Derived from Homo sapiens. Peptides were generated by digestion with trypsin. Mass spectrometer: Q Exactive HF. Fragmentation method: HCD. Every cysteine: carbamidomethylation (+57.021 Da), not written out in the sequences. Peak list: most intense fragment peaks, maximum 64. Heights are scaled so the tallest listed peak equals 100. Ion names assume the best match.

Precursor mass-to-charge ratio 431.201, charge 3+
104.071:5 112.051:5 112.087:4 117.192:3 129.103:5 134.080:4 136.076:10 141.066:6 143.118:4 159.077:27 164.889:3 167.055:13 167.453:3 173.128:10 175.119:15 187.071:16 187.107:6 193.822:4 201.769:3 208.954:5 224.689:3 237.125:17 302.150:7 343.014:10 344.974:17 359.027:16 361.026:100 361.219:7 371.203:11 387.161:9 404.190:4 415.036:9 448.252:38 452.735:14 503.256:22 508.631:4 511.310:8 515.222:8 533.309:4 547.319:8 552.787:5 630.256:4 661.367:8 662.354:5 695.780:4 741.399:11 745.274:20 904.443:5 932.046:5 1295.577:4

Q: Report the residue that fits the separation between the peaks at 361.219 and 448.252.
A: Delta = 87.033; match: serine (S) (residue mass 87.032).

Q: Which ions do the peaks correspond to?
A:
112.09 imm R-NH3
175.12 y1
361.22 y3
387.16 b3
448.25 y4
515.22 b4
547.32 y5
630.26 b5
662.35 y6
745.27 b6

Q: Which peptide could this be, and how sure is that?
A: RDDQDDVSSVR (secure, 99%)